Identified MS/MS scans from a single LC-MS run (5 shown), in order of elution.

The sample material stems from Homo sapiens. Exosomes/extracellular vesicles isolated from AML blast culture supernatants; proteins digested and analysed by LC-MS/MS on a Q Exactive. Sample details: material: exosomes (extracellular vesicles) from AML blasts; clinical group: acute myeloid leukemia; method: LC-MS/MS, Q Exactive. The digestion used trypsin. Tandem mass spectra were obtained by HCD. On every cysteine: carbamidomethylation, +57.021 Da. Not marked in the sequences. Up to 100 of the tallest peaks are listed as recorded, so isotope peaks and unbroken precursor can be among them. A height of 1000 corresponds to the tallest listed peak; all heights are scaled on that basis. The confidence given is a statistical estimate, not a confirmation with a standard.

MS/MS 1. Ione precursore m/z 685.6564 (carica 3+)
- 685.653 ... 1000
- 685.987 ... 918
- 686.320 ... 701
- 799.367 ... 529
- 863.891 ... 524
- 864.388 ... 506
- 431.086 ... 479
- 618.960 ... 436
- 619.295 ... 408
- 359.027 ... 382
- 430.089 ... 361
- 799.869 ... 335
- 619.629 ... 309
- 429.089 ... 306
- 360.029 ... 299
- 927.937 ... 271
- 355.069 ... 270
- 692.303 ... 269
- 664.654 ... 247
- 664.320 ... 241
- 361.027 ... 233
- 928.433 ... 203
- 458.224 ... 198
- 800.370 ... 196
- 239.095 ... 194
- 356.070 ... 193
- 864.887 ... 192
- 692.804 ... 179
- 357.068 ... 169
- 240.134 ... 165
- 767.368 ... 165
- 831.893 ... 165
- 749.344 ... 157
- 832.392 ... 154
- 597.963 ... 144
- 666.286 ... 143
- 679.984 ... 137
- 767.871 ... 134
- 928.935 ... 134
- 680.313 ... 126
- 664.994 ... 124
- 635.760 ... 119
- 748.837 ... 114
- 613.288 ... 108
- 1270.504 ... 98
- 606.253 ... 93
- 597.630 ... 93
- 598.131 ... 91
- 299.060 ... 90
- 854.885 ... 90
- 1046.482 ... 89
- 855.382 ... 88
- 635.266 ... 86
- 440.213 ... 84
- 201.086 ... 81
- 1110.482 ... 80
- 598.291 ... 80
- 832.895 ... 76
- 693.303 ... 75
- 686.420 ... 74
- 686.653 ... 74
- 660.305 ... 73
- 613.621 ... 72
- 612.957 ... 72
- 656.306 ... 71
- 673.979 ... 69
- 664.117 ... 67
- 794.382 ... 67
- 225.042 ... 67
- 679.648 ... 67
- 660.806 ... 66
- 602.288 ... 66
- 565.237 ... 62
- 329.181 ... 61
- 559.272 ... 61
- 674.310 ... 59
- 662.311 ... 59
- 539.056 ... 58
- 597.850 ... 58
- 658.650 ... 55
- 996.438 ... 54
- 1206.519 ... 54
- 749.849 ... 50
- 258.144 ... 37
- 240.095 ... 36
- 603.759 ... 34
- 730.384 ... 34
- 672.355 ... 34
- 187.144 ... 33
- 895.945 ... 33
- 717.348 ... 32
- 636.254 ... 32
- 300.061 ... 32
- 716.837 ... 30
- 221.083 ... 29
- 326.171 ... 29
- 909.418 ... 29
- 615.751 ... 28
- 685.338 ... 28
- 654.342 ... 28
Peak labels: 565.237 y4, 666.286 y5 +T, 794.382 y6 +K, 996.438 y8 +SD, 1110.482 y9 +N, 1270.504 y10 +C, 635.760 y10 2+, 692.303 y11 2+ +L, 748.837 y12 2+ +I, 799.367 y13 2+ +T, 863.891 y14 2+ +E, 927.937 y15 2+ +K, 618.960 y15 3+, 201.086 b2 +AE, 329.181 b3 +K, 458.224 b4 +E, 559.272 b5 +T, 672.355 b6 +I, 602.288 y5-CH4SO, 730.384 y6-CH4SO, 1046.482 y9-CH4SO, 1206.519 y10-CH4SO, 603.759 y10-CH4SO 2+, 660.305 y11-CH4SO 2+, 767.368 y13-CH4SO 2+, 831.893 y14-CH4SO 2+, 854.885 y14-H2O 2+, 440.213 b4-H2O, 654.342 b6-H2O, 664.320 precursor-CH4SO 3+, 679.648 precursor-H2O 3+, 679.984 precursor-NH3 3+, 685.653 precursor 3+, 619.295 y15 3+ 13C, 619.629 y15 3+ 13C2, 660.806 y11-CH4SO 2+ 13C, 664.654 precursor-CH4SO 3+ 13C, 664.994 precursor-CH4SO 3+ 13C2, 680.313 precursor-NH3 3+ 13C, 685.987 precursor 3+ 13C, 686.320 precursor 3+ 13C2, 686.653 precursor 3+ 13C3, 692.804 y11 2+ 13C, 693.303 y11 2+ 13C2, 749.344 y12 2+ 13C, 749.849 y12 2+ 13C2, 767.871 y13-CH4SO 2+ 13C, 799.869 y13 2+ 13C, 800.370 y13 2+ 13C2, 832.392 y14-CH4SO 2+ 13C, 832.895 y14-CH4SO 2+ 13C2, 855.382 y14-H2O 2+ 13C, 864.388 y14 2+ 13C, 864.887 y14 2+ 13C2, 928.433 y15 2+ 13C, 928.935 y15 2+ 13C2
Best match: AEKETILCNSDKTEM[+15.9949]NR (99%)
Elemental formula: C81H139N25O33S2
Order not shown by the fragments: A1-E2, S10-D11, E14-R17

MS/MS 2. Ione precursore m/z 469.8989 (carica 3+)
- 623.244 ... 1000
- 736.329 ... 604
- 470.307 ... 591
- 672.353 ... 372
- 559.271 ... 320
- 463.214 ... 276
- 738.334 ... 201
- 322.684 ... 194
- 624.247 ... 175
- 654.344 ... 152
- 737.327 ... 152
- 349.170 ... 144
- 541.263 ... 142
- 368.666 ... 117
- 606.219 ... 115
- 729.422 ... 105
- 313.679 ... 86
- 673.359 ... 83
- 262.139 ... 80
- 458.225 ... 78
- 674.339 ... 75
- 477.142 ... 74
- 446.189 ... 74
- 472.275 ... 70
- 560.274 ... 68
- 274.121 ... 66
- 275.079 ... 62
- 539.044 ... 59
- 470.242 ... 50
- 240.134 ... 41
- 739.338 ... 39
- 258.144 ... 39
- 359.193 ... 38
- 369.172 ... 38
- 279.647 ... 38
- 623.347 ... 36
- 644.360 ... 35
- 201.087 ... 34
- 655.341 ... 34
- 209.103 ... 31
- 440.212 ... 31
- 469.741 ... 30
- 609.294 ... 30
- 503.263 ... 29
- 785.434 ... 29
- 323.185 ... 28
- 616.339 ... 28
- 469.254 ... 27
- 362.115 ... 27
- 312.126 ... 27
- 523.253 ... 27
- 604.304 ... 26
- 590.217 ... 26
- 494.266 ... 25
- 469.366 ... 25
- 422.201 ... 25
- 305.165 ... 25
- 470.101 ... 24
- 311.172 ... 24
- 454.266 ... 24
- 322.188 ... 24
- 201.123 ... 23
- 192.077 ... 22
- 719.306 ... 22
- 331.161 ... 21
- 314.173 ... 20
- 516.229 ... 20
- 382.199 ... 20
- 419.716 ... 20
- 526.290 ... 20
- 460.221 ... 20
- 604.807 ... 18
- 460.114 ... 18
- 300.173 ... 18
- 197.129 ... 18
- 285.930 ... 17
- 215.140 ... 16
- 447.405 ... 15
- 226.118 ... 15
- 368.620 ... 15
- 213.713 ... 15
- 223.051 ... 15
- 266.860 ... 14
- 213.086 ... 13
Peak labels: 262.139 y2 +DK, 349.170 y3 +S, 463.214 y4 +N, 623.244 y5 +C, 312.126 y5 2+, 736.329 y6 +L, 368.666 y6 2+, 604.304 y10 2+, 201.087 b2 +AE, 458.225 b4 +KE, 559.271 b5 +T, 672.353 b6 +I, 785.434 b7 +L, 331.161 y3-H2O, 446.189 y4-NH3, 606.219 y5-NH3, 719.306 y6-NH3, 311.172 b3-H2O, 440.212 b4-H2O, 541.263 b5-H2O, 654.344 b6-H2O, 644.360 a6, 197.129 internal-TI-H2O, 215.140 internal-TI, 240.134 internal-EK-H2O, 258.144 internal-EK, 274.121 internal-LC, 275.079 internal-CN, 359.193 internal-KET, 472.275 internal-KETI, 477.142 internal-CNSD, 560.274 b5 13C, 604.807 y10 2+ 13C, 624.247 y5 13C, 673.359 b6 13C, 737.327 y6 13C
Best match: AEKETILCNSDK (99%)
Elemental formula: C57H98N16O23S
Order not shown by the fragments: A1-E2, K3-E4, D11-K12

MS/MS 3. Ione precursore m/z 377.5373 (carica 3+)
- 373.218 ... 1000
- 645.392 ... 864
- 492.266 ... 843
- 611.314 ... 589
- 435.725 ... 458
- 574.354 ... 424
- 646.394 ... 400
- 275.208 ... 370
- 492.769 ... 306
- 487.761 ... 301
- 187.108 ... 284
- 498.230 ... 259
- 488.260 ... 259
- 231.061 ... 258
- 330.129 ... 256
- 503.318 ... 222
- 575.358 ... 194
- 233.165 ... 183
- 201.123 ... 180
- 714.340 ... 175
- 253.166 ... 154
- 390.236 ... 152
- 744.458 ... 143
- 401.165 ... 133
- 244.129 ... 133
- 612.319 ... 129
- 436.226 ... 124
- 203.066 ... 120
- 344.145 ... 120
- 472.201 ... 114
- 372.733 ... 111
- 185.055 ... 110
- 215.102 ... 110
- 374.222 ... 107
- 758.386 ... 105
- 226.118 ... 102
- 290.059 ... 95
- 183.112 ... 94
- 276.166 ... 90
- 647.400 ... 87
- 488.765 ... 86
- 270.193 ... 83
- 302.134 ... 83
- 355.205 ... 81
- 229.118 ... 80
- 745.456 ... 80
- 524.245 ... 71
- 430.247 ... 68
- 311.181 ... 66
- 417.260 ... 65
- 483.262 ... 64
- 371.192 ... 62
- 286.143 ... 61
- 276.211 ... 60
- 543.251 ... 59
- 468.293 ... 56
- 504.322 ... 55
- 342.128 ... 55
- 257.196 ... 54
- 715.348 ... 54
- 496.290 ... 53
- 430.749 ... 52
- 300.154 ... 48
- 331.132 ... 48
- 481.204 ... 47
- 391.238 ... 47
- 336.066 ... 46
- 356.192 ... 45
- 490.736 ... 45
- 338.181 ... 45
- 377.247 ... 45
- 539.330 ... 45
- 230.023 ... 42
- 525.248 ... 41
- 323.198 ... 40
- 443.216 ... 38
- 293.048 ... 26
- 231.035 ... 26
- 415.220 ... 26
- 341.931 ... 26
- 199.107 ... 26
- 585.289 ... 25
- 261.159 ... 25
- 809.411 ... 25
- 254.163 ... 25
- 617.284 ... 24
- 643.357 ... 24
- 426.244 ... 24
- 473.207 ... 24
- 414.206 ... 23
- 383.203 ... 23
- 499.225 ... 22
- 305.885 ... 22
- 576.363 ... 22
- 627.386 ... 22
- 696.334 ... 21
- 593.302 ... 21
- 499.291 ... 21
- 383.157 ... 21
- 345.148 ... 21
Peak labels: 275.208 y2 +KK, 390.236 y3 +D, 503.318 y4 +L, 574.354 y5 +A, 645.392 y6 +A, 323.198 y6 2+, 744.458 y7 +V, 372.733 y7 2+, 430.247 y8 2+ +D, 487.761 y9 2+ +D, 257.196 y2-H2O, 187.108 y3-NH3 2+, 627.386 y6-H2O, 244.129 a2, 300.154 internal-ALD, 330.129 internal-DDV, 371.192 internal-AALD, 401.165 internal-DDVA, 276.211 y2 13C, 331.132 internal-DDV 13C, 391.238 y3 13C, 430.749 y8 2+ 13C, 488.260 y9 2+ 13C, 488.765 y9 2+ 13C2, 504.322 y4 13C, 575.358 y5 13C, 576.363 y5 13C2, 646.394 y6 13C, 647.400 y6 13C2, 745.456 y7 13C
Best match: [+43.0058]-IDDVAALDKK (90%)
Elemental formula: C48H83N13O18
Order not shown by the fragments: none

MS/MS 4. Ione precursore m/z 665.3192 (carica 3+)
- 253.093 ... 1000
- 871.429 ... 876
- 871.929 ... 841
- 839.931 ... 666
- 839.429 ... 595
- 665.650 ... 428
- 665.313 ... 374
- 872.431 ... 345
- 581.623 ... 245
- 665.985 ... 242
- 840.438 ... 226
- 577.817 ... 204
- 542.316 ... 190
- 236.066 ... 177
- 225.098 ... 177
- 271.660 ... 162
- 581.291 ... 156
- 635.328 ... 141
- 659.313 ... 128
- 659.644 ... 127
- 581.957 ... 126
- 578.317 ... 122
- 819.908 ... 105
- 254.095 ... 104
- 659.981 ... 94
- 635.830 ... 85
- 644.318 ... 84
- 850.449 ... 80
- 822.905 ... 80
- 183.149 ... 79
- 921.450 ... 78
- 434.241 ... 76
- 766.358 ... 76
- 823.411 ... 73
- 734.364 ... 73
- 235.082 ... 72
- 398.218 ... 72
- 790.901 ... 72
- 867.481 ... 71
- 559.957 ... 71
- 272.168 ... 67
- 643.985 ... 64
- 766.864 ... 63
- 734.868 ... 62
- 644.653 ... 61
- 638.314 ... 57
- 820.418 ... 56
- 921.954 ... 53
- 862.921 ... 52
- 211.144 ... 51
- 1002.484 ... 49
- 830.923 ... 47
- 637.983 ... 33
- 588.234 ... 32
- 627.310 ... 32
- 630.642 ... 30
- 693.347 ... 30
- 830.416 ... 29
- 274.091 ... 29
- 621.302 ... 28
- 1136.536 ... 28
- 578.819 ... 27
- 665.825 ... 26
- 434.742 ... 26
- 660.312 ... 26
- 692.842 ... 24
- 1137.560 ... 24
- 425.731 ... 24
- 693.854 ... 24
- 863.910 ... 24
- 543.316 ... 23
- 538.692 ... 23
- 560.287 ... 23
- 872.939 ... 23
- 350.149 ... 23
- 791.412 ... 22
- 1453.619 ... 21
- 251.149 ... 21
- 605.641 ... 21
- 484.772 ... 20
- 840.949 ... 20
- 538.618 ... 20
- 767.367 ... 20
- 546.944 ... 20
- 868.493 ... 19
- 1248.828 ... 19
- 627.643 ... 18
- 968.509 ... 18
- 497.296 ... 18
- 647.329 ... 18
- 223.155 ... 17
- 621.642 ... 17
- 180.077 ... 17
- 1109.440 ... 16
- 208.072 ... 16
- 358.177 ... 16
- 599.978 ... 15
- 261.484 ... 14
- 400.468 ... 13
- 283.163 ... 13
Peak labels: 272.168 y2 +PR, 542.316 y4 +NR, 271.660 y4 2+, 867.481 y7 +PID, 434.241 y7 2+, 968.509 y8 +T, 484.772 y8 2+, 577.817 y10 2+ +SV, 635.328 y11 2+ +D, 692.842 y12 2+ +D, 766.358 y13 2+ +M[+15.9949], 822.905 y14 2+ +L, 871.429 y15 2+ +P, 581.291 y15 3+, 253.093 b2 +DH, 350.149 b3 +P, 850.449 y7-NH3, 425.731 y7-NH3 2+, 734.364 y13-CH4SO 2+, 790.901 y14-CH4SO 2+, 839.429 y15-CH4SO 2+, 862.921 y15-NH3 2+, 235.082 b2-H2O, 1109.440 b10-H2O, 225.098 a2, 643.985 precursor-CH4SO 3+, 659.313 precursor-H2O 3+, 665.313 precursor 3+, 183.149 internal-PL-CO, 211.144 internal-PL, 358.177 internal-PLM[+15.9949], 588.234 internal-PLM[+15.9949]DD, 254.095 b2 13C, 434.742 y7 2+ 13C, 543.316 y4 13C, 578.317 y10 2+ 13C, 578.819 y10 2+ 13C2, 581.623 y15 3+ 13C, 581.957 y15 3+ 13C2, 635.830 y11 2+ 13C, 644.318 precursor-CH4SO 3+ 13C, 644.653 precursor-CH4SO 3+ 13C2, 659.644 precursor-H2O 3+ 13C, 659.981 precursor-H2O 3+ 13C2, 660.312 precursor-H2O 3+ 13C3, 665.650 precursor 3+ 13C, 665.985 precursor 3+ 13C2, 693.347 y12 2+ 13C, 693.854 y12 2+ 13C2, 734.868 y13-CH4SO 2+ 13C, 766.864 y13 2+ 13C, 767.367 y13 2+ 13C2, 823.411 y14 2+ 13C, 839.931 y15-CH4SO 2+ 13C, 840.438 y15-CH4SO 2+ 13C2, 871.929 y15 2+ 13C, 872.431 y15 2+ 13C2, 872.939 y15 2+ 13C3
Best match: DHPLM[+15.9949]DDSVTPIDNRPR (99%)
Elemental formula: C82H132N26O30S
Order not shown by the fragments: D1-H2, S8-V9, P11-D13, N14-R15, P16-R17

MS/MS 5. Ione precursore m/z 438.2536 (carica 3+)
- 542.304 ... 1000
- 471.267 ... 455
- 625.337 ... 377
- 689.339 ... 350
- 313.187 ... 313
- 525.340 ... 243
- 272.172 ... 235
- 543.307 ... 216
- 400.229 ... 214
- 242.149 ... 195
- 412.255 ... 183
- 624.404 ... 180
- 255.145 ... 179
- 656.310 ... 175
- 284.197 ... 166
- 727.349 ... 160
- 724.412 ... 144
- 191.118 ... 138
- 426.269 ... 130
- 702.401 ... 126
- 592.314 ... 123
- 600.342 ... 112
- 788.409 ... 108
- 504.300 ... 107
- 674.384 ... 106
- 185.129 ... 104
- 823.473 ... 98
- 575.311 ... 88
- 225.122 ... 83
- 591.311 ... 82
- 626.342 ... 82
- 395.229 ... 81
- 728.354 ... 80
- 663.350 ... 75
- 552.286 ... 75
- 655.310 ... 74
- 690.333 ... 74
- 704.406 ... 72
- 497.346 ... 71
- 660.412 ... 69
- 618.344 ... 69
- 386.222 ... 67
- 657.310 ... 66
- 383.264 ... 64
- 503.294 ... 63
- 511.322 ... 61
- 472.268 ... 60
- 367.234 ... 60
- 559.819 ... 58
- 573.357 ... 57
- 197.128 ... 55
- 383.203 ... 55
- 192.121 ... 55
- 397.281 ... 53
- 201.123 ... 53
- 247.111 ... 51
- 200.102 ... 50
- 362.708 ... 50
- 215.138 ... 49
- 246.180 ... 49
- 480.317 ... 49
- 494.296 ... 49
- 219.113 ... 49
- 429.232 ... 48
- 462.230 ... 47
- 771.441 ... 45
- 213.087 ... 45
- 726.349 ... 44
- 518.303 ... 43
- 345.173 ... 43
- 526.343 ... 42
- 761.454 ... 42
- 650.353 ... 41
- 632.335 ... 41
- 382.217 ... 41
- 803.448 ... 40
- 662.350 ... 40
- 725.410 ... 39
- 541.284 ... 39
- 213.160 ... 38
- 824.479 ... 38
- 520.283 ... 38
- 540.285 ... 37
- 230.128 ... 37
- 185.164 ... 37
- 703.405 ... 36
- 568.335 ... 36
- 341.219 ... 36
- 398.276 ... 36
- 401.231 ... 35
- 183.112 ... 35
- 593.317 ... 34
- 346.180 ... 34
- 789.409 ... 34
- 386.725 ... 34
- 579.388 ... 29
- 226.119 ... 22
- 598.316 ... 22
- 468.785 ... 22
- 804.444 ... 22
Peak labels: 272.172 y2 +PR, 400.229 y3 +Q, 471.267 y4 +A, 542.304 y5 +A, 689.339 y6 +M[+15.9949], 345.173 y6 2+, 788.409 y7 +V, 242.149 b2 +LQ, 313.187 b3 +A, 426.269 b4 +L, 525.340 b5 +V, 624.404 b6 +V, 771.441 b7 +M[+15.9949], 255.145 y2-NH3, 382.217 y3-H2O, 383.203 y3-NH3, 625.337 y6-CH4SO, 724.412 y7-CH4SO, 823.473 y8-CH4SO, 225.122 b2-NH3, 398.276 a4, 497.346 a5, 185.129 internal-AL, 185.164 internal-LV-CO, 200.102 internal-QA, 213.160 internal-LV, 226.119 internal-QP, 247.111 internal-VM[+15.9949], 284.197 internal-ALV, 346.180 internal-VVM[+15.9949], 383.264 internal-ALVV, 412.255 internal-QALV, 401.231 y3 13C, 472.268 y4 13C, 526.343 b5 13C, 543.307 y5 13C, 626.342 y6-CH4SO 13C, 725.410 y7-CH4SO 13C, 789.409 y7 13C, 824.479 y8-CH4SO 13C
Best match: LQALVVM[+15.9949]AAQPR (99%)
Elemental formula: C57H101N17O16S
Order not shown by the fragments: L1-Q2, P11-R12